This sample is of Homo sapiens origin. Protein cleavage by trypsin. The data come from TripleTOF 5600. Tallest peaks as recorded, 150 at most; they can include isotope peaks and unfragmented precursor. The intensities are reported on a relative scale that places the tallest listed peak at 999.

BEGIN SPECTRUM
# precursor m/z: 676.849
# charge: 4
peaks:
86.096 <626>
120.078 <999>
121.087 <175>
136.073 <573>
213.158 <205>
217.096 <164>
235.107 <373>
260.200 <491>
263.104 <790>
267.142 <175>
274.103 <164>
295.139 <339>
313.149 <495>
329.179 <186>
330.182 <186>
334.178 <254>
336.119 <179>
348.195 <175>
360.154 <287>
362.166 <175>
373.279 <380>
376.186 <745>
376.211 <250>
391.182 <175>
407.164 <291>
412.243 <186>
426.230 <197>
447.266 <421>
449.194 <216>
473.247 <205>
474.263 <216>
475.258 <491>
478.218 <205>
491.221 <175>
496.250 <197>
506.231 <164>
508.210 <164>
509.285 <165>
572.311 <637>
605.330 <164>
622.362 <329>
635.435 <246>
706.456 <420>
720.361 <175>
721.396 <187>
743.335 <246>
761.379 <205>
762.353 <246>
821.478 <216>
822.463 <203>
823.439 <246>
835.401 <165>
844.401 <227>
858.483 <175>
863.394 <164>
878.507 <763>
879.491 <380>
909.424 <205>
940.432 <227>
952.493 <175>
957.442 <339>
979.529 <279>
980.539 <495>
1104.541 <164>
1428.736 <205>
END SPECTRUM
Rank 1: FDLVPVPTNLYGDFFTGDAYVILK - 90%
Formula: C131H190N26O36; Calculated monoisotopic mass: 2703.3836 Da; Share of listed intensity explained: 54%; Cleavages seen: 10 of 23; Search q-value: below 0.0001; Organism: Homo sapiens; Precursor neutral mass: 2703.367 Da
Annotation: imm L/I (86.096) | imm F (120.078) | imm Y (136.073) | a2 (235.107) | y2 (260.200) | b2 (263.104) | TGD internal (274.103) | PTN-18 internal (295.139) | PTN internal (313.149) | LYG internal (334.178) | YGD internal (336.119) | a3 (348.195) | y3 (373.279) | b3 (376.186) | a4 (447.266) | b4 (475.258) | b5 (572.311) | PVPTNL internal (622.362) | y6 (706.456) | y7 (821.478) | y8 (878.507) | y9 (979.529) | y13-17 (1428.736)